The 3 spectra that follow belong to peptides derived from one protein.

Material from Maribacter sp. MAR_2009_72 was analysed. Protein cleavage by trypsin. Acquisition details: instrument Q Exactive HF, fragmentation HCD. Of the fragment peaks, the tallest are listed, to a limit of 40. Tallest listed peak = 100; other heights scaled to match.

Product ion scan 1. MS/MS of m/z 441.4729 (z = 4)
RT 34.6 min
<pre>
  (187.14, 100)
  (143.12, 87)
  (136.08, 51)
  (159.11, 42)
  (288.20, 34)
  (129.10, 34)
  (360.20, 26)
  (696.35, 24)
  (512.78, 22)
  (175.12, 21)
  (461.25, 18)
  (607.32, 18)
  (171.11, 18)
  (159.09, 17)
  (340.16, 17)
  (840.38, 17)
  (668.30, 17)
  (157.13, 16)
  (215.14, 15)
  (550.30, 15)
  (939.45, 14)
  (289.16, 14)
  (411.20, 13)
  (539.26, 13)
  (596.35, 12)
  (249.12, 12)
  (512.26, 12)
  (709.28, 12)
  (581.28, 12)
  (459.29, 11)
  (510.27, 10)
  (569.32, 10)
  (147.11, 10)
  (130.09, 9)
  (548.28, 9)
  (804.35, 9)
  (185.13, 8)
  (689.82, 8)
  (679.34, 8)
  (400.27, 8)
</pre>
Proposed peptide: GITINTSHVEYSTANR
Match confidence: very high
Fragment ions: y1 at 175.12, y2 at 289.16, y3 at 360.20, y4 at 461.25, y5 at 548.28, y7 at 840.38, y8 at 939.45, y12^2 at 689.82, b2 at 171.11, a2 at 143.12, Imm-Y at 136.08

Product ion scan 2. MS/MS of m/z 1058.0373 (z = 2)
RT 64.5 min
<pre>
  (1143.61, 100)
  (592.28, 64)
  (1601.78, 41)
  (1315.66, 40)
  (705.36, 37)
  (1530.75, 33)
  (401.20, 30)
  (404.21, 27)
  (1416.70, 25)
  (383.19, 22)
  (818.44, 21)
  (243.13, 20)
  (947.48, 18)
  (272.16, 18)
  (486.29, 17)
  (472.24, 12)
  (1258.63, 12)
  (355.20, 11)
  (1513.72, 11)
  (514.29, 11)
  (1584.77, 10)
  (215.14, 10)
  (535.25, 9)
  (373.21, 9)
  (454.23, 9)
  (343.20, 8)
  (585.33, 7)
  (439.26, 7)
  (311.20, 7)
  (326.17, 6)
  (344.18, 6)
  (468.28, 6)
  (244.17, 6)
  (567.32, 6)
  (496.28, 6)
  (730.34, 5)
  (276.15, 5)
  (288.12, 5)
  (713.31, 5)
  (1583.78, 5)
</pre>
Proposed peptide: IETGIANTGDPVEIIGMGAEK
Match confidence: very high
Fragment ions: y2 at 276.15, y4 at 404.21, y5 at 535.25, y6 at 592.28, y7 at 705.36, y8 at 818.44, y9 at 947.48, y11 at 1143.61, y12 at 1258.63, y13 at 1315.66, y14 at 1416.70, y15 at 1530.75, y16 at 1601.78, b2 at 243.13, b3 at 344.18, b4 at 401.20, b5 at 514.29, b6 at 585.33, y15-NH3 at 1513.72, y16-H2O at 1583.78, y16-NH3 at 1584.77, b3-H2O at 326.17, b4-H2O at 383.19, b5-H2O at 496.28, b6-H2O at 567.32, a2 at 215.14, a4 at 373.21, a5 at 486.29, int(TGI) at 272.16, int(ETG) at 288.12, int(TGIA) at 343.20, int(PVEI) at 439.26

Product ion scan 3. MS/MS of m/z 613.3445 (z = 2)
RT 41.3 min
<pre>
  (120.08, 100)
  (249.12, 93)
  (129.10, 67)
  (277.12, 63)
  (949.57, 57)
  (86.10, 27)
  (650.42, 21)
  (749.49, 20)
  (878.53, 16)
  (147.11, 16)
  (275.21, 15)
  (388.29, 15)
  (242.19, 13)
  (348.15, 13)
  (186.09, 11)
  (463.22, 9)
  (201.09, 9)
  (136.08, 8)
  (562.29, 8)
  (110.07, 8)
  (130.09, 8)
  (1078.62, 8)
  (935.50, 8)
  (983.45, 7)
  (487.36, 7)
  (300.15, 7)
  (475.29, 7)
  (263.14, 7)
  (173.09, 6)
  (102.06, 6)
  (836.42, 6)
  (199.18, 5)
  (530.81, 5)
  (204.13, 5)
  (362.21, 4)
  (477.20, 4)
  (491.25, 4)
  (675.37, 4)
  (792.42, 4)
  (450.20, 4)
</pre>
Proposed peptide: FEAEVYVLKK
Match confidence: very high
Fragment ions: y1 at 147.11, y2 at 275.21, y3 at 388.29, y4 at 487.36, y5 at 650.42, y6 at 749.49, y7 at 878.53, y8 at 949.57, y8^2 at 475.29, y9 at 1078.62, b2 at 277.12, b3 at 348.15, b4 at 477.20, y1-H2O at 129.10, y1-NH3 at 130.09, y9-H2O^2 at 530.81, a2 at 249.12, int(EA-CO) at 173.09, int(EA) at 201.09, int(LK) at 242.19, int(VY) at 263.14, int(AEV) at 300.15, int(VYV) at 362.21, int(AEVY) at 463.22, int(EVYV) at 491.25, Imm-L/I at 86.10, Imm-E at 102.06, Imm-F at 120.08, Imm-Y at 136.08

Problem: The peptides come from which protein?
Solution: Elongation factor Tu (tuf, A0A1H4J9K4, Maribacter dokdonensis).

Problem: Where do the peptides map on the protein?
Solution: GITINTSHVEYSTANR (60-75), IETGIANTGDPVEIIGMGAEK (232-252), FEAEVYVLKK (306-315).

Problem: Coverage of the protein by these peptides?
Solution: They cover 47 of 395 residues (12%).